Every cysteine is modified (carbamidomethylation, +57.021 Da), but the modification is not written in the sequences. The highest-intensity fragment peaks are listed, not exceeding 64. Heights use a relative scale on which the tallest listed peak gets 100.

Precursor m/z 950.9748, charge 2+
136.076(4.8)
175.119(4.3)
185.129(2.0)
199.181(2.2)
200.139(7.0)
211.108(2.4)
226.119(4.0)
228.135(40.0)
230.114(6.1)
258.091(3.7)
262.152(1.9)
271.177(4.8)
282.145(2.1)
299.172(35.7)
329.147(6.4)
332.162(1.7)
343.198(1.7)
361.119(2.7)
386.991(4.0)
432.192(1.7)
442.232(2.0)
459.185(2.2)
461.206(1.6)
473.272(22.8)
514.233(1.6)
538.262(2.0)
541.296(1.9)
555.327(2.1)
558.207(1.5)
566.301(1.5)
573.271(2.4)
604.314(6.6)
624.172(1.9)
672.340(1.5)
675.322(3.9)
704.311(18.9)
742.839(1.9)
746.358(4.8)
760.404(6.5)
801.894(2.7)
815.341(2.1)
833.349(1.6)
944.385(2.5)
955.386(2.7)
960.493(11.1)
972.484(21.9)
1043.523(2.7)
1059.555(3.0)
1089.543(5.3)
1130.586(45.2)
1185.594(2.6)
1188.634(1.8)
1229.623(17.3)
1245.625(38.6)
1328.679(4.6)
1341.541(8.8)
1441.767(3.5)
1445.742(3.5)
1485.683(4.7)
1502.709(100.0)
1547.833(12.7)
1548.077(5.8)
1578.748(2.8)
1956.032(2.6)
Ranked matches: {"MDGGVLVVSAPDGVMPQTK": 0.90}
PTMs: none
Chemical formula: C81H137N21O27S2
Theoretical neutral mass: 1899.9434 Da
Bond coverage: 9 of 18
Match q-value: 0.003
Precursor neutral mass: 1899.935 Da
Ions assigned:
136.076(4.8) <?>
175.119(4.3) <?>
185.129(2.0) <?>
199.181(2.2) <?>
200.139(7.0) <?>
211.108(2.4) <?>
226.119(4.0) <?>
228.135(40.0) <?>
230.114(6.1) <?>
258.091(3.7) <?>
262.152(1.9) <?>
271.177(4.8) <?>
282.145(2.1) <?>
299.172(35.7) <?>
329.147(6.4) <?>
332.162(1.7) <?>
343.198(1.7) <?>
361.119(2.7) <b4>
386.991(4.0) <?>
432.192(1.7) <?>
442.232(2.0) <?>
459.185(2.2) <?>
461.206(1.6) <?>
473.272(22.8) <y4>
514.233(1.6) <?>
538.262(2.0) <?>
541.296(1.9) <?>
555.327(2.1) <?>
558.207(1.5) <?>
566.301(1.5) <?>
573.271(2.4) <b6>
604.314(6.6) <y5>
624.172(1.9) <?>
672.340(1.5) <b7>
675.322(3.9) <?>
704.311(18.9) <?>
742.839(1.9) <?>
746.358(4.8) <?>
760.404(6.5) <y7>
801.894(2.7) <?>
815.341(2.1) <?>
833.349(1.6) <?>
944.385(2.5) <?>
955.386(2.7) <?>
960.493(11.1) <?>
972.484(21.9) <y9>
1043.523(2.7) <y10>
1059.555(3.0) <?>
1089.543(5.3) <?>
1130.586(45.2) <?>
1185.594(2.6) <?>
1188.634(1.8) <?>
1229.623(17.3) <y12>
1245.625(38.6) <?>
1328.679(4.6) <y13>
1341.541(8.8) <?>
1441.767(3.5) <y14>
1445.742(3.5) <?>
1485.683(4.7) <?>
1502.709(100.0) <?>
1547.833(12.7) <?>
1548.077(5.8) <?>
1578.748(2.8) <?>
1956.032(2.6) <?>

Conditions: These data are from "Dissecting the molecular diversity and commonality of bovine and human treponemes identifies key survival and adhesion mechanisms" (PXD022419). Proteolysis was carried out with trypsin. Source instrument: Q Exactive.